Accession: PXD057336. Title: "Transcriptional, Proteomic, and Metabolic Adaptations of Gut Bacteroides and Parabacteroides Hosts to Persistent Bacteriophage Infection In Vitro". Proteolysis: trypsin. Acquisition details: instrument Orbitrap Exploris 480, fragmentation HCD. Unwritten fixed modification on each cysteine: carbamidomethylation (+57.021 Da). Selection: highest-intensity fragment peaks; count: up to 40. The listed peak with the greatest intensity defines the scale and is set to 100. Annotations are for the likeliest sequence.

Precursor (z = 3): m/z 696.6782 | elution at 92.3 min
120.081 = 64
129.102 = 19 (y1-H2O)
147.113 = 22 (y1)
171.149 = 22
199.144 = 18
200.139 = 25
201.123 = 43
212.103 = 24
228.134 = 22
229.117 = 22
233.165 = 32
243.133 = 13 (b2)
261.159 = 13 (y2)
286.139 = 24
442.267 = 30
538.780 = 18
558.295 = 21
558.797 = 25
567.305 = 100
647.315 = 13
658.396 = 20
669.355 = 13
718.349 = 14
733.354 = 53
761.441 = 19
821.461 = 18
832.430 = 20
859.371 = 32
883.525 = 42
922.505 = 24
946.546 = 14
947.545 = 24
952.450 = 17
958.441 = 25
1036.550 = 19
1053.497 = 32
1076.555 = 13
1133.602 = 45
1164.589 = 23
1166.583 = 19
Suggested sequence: LEVVTPEENM(+15.99)GDVIGDLNK
Reliability: 60%
Further peaks fit a co-eluting peptide: LFPNTYGMPLIK [z=2] - y6 658.396, y7 821.461, y8 922.505, y9 1036.550, y10 1133.602